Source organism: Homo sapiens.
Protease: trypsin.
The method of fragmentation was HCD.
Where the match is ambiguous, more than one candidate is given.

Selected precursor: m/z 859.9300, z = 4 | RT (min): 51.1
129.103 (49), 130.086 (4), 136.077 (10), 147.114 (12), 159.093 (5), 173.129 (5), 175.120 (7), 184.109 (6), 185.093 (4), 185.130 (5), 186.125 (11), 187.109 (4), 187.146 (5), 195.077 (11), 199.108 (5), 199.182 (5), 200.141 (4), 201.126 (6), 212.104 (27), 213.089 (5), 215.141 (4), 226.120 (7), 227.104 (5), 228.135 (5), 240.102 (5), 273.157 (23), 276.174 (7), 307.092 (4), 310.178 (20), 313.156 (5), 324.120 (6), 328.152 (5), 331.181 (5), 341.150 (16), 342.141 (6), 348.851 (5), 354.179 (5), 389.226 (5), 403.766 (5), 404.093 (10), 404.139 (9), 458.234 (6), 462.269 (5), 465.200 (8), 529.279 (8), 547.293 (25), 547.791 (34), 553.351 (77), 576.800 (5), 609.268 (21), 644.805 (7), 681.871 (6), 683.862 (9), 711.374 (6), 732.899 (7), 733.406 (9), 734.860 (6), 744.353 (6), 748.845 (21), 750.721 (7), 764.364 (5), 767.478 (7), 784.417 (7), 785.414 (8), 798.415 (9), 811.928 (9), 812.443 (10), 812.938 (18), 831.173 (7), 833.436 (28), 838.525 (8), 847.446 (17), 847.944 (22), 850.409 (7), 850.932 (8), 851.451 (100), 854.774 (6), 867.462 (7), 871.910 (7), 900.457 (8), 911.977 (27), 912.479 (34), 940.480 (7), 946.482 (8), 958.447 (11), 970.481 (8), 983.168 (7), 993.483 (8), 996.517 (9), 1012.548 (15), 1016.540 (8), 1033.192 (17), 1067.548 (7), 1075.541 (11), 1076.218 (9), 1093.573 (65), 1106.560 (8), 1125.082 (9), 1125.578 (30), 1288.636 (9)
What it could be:
  NPEMQFKPN[Deamidated]TPETVEASAVSGKPPNGFSAIYK	50%
  NPEMQ[Deamidated]FKPNTPETVEASAVSGKPPNGFSAIYK	25%
  NPEMQFKPNTPETVEASAVSGKPPNGFSAIYK at M+1	15%
Source protein: BCL-6 corepressor (BCOR, Q6W2J9)
Protein positions: 119-150
Protein's organism: Homo sapiens
Neutral mass: 3435.691 Da
Marked peaks for the leading candidate: y(10) at 1093.573, y(1)-H2O at 129.103, y(18)^2 iso1 at 912.479, y(10)^2 iso1 at 547.791, b(2) at 212.104, y(18)^2 at 911.977, y(10)^2 at 547.293, int(SGK) at 273.157, y(17)^2 iso1 at 847.944, y(2) at 310.178, y(17)^2 at 847.446, b(3) at 341.150, y(1) at 147.114, y(10)-H2O at 1075.541, b(2)-NH3 at 195.077, Y immonium at 136.077, y(9) at 996.517, y(14)^2 iso1 at 733.406, y(16)^2 at 811.928, y(22)^2 at 1125.082, y(7) at 785.414, y(27)^3 at 946.482, y(14)^2 at 732.899, y(21)-H2O^2 at 1067.548, b(3)-NH3 at 324.120, y(25)^3 at 854.774, y(6)-NH3 at 711.374, a(2) at 184.109, int(TPE) at 328.152, a(3) at 313.156, y(1)-NH3 at 130.086